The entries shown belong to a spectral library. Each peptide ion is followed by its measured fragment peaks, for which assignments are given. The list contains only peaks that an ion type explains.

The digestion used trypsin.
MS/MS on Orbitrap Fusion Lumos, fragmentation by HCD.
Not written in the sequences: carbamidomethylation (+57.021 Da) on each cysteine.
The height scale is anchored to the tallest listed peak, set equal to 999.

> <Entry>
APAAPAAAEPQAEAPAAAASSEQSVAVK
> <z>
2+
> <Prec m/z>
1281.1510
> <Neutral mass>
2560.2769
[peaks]
129.102 | 149 = y1-H2O
141.102 | 157 = a2
147.113 | 96 = y1
169.097 | 333 = b2
240.135 | 999 = b3
283.177 | 246 = a4
297.156 | 125 = internal-PQA
311.172 | 812 = b4
317.219 | 124 = y3
337.187 | 222 = internal-PAAP
369.177 | 101 = internal-AAEP
382.209 | 353 = internal-PAAAA
408.225 | 223 = b5
426.199 | 165 = internal-AEPQ
440.215 | 515 = internal-PAAAE
479.262 | 288 = b6
497.236 | 213 = internal-PQAEA
550.300 | 283 = b7
621.337 | 173 = b8
631.377 | 110 = y6
750.380 | 308 = b9
847.460 | 98 = y8
934.488 | 177 = y9
1005.523 | 172 = y10
1076.560 | 192 = y11
1147.599 | 137 = y12
1246.604 | 142 = b14
1315.687 | 721 = y14
1386.724 | 258 = y15
1515.768 | 124 = y16
1586.808 | 118 = y17
1811.917 | 527 = y19
END
Estimated probability: 99%